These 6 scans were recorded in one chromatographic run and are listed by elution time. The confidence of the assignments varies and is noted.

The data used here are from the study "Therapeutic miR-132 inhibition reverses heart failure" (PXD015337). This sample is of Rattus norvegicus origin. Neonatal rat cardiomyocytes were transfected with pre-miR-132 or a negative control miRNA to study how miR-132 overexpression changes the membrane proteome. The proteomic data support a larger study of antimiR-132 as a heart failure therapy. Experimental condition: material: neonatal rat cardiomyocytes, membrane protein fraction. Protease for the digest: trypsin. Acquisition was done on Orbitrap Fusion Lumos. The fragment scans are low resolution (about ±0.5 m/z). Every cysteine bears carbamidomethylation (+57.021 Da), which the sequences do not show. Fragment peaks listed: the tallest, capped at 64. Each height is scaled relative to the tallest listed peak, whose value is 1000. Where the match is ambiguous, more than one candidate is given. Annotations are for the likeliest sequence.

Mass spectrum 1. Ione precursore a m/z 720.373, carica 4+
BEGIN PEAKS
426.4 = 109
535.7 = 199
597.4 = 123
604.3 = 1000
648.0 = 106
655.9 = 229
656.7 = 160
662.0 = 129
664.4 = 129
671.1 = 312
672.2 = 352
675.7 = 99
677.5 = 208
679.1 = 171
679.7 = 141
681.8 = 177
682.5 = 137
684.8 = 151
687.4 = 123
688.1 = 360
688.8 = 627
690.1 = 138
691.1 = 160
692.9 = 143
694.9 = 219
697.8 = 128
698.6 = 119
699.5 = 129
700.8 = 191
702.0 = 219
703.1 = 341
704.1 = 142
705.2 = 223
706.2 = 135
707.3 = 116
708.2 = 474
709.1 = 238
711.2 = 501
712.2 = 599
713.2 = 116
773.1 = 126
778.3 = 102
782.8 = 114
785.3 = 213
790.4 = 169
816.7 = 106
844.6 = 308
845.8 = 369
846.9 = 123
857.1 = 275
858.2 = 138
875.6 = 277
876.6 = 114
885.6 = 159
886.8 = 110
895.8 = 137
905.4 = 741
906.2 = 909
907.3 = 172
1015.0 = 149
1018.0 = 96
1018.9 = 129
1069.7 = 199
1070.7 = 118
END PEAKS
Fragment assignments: no ion series assigned
Ranking: no peptide assigned

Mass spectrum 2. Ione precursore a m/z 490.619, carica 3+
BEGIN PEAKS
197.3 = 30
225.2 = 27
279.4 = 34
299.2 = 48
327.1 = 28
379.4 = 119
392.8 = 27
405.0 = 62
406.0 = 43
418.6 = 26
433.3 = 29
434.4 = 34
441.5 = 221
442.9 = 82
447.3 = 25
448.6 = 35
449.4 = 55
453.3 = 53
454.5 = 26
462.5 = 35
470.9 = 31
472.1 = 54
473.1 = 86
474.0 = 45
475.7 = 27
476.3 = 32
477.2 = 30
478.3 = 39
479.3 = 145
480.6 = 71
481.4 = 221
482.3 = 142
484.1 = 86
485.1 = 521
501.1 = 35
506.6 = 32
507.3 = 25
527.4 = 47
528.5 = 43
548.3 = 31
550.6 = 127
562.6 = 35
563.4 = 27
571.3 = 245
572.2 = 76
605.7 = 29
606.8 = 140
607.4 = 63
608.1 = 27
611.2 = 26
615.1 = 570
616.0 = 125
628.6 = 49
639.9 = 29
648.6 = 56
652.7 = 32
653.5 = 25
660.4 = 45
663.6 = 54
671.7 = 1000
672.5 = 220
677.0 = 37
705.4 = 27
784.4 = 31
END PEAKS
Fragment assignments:
379.4 → y6 2+
550.6 → y9 2+
615.1 → y10 2+
671.7 → y11 2+
784.4 → b7
Ranking:
1. KLEVNEAELLRR: highly likely
Share of listed intensity explained: 31%
Cleavages seen: 5 of 11
Order taken from the database: V4-E6, E8-R12

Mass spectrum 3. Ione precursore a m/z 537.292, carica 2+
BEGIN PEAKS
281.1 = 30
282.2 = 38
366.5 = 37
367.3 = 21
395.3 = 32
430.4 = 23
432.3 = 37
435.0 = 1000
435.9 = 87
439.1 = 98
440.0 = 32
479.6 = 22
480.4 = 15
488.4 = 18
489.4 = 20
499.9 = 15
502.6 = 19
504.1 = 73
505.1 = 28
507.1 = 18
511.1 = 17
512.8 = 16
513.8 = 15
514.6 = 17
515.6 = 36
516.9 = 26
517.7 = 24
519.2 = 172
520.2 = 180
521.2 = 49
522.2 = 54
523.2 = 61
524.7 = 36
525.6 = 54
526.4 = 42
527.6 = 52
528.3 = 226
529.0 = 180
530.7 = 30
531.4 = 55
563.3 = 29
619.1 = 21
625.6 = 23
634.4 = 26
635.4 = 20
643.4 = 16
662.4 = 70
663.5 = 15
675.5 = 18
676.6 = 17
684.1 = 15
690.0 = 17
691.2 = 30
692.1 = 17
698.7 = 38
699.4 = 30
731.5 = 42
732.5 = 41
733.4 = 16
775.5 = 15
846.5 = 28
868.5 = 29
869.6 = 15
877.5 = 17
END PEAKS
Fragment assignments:
281.1 → b3-H2O
282.2 → b3-NH3
395.3 → b4-NH3
432.3 → y3
528.3 → parent-H2O 2+
531.4 → y4
662.4 → y5
663.5 → y5 13C
846.5 → y7
Ranking:
1. QVALMVQER: highly likely
Share of listed intensity explained: 15%
Cleavages seen: 4 of 8
Order taken from the database: Q1-V2, A3-L4, Q7-R9

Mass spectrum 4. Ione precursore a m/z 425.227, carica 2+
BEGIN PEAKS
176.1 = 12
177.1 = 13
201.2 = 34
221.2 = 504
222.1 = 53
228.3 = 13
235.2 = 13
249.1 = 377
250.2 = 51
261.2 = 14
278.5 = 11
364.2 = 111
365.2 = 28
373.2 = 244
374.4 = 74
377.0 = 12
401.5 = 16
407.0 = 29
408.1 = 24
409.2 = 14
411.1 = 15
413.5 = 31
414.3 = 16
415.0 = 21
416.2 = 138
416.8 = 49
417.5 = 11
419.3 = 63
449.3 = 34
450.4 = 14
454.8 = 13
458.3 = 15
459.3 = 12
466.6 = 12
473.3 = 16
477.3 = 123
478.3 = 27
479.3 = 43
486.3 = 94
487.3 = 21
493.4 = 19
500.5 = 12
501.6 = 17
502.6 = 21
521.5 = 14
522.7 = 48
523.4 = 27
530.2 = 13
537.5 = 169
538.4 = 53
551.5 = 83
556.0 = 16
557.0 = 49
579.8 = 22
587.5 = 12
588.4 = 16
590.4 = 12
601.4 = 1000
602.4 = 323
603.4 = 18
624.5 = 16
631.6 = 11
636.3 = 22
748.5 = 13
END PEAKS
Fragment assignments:
221.2 → a2
249.1 → b2
364.2 → b3
365.2 → b3 13C
373.2 → y3
374.4 → y3 13C
416.2 → parent-H2O 2+
449.3 → a4
477.3 → b4
478.3 → b4 13C
486.3 → y4
487.3 → y4 13C
601.4 → y5
602.4 → y5 13C
Ranking:
1. TFDLPTR: about even

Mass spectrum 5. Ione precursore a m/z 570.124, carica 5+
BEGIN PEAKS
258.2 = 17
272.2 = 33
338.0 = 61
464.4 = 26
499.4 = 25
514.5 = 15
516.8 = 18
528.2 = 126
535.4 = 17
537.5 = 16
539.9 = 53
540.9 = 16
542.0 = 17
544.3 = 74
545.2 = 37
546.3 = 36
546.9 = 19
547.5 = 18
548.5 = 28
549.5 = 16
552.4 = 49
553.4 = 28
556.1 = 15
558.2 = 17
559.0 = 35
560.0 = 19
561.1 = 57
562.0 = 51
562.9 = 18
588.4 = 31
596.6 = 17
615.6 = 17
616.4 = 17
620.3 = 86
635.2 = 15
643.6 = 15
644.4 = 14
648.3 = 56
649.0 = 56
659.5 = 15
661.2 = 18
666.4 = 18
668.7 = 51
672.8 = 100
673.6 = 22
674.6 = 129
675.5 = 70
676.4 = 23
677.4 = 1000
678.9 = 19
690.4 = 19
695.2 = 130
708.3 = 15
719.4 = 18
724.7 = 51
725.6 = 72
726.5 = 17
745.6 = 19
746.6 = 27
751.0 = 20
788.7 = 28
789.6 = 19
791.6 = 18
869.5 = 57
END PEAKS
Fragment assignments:
464.4 → y4
499.4 → b5
674.6 → y6
675.5 → y6 13C
Ranking:
1. AADLQVQVTREPQKKPAPSQPLLFGK: highly likely
Share of listed intensity explained: 8%
Cleavages seen: 3 of 25
Order taken from the database: A1-Q5, V6-Q20, P21-L22, L23-K26

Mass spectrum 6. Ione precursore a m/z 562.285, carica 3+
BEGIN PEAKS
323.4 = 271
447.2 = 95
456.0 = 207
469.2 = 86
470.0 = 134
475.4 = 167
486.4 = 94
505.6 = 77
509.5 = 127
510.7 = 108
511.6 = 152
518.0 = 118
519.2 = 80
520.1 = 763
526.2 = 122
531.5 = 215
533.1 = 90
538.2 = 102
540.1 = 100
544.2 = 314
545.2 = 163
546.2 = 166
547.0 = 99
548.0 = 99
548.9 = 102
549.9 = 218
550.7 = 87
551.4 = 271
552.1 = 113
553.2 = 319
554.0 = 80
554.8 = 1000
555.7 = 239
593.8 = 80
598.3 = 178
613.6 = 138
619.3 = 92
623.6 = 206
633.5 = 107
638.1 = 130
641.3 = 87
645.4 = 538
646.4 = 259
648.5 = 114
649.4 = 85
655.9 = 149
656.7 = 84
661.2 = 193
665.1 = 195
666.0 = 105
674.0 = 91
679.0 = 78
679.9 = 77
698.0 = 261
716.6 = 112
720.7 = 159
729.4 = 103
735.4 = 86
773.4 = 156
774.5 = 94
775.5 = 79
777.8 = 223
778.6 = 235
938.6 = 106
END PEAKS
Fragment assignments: no ion series assigned
Ranking: no reliable match